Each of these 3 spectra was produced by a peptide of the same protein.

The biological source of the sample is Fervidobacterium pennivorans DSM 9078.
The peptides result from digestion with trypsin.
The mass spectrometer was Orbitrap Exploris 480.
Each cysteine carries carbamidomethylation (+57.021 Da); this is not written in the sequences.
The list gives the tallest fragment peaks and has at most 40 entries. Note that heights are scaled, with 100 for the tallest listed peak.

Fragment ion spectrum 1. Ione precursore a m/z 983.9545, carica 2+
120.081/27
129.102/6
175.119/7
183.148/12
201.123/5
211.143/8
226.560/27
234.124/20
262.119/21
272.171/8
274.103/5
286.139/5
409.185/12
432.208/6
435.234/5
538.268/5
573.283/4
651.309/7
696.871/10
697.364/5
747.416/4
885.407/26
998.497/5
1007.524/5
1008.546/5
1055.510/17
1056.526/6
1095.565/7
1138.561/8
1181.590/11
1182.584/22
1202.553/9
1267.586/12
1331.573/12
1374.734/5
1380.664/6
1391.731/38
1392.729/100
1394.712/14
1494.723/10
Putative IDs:
#1 NFFNLEM[Oxidation]GISFSEYPR (prob. 99%)
Fragment matches:
120.08,immonium F
175.12,y1
234.12,a2
262.12,b2
272.17,y2
409.19,b3
435.23,y3
651.31,y5
885.41,y7
998.50,y8
1055.51,y9
1202.55,y10
1267.59,y11-CH4SO
1331.57,y11
1494.72,y13-CH4SO

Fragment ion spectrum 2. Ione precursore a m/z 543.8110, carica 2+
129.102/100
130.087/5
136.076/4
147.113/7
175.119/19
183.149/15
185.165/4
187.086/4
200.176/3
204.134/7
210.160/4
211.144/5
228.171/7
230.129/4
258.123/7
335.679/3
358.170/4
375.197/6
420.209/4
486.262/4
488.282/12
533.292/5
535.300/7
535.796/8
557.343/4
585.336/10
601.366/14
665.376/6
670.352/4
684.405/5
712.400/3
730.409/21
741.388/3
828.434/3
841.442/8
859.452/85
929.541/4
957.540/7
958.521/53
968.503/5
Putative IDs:
#1 KVEEIIAER (prob. 99%)
Fragment matches:
175.12,y1
200.18,a2
210.16,b2-H2O
211.14,b2-NH3
228.17,b2
358.17,y3-NH3
375.20,y3
488.28,y4
535.30,precursor-NH3 2+
601.37,y5
712.40,y6-H2O
730.41,y6
841.44,y7-H2O
859.45,y7
958.52,y8
Likely also present: LRESVVTTAHLSEGK, 3+, precursor 542.96. Ions: y1 147.11, y2 204.13, y4 420.21, y5 533.29, b5 585.34, y6 670.35, b6 684.41, y7 741.39, b9 957.54

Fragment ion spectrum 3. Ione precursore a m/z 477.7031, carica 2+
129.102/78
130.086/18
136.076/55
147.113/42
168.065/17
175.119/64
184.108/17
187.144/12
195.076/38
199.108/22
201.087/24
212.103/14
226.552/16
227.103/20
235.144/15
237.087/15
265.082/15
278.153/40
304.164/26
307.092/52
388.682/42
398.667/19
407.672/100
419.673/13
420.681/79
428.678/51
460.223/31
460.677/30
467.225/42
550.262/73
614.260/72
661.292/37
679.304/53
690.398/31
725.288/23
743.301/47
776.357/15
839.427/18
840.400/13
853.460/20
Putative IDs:
#1 NPEM[Oxidation]YER (prob. 99%)
Fragment matches:
136.08,immonium Y
175.12,y1
184.11,a2
195.08,b2-NH3
212.10,b2
304.16,y2
388.68,y6-CH4SO 2+
420.68,y6 2+
467.23,y3
550.26,y4-CH4SO
614.26,y4
679.30,y5-CH4SO
725.29,y5-H2O
743.30,y5
776.36,y6-CH4SO

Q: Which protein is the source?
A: ABC-type dipeptide/oligopeptide/nickel transport system, permease component (Ferpe_1461, H9UDD7).

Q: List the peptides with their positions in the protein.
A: NPEMYER (121-127), NFFNLEMGISFSEYPR (148-163), KVEEIIAER (164-172).

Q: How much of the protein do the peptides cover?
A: The sequence coverage is 32 of 459 residues, equal to 7%.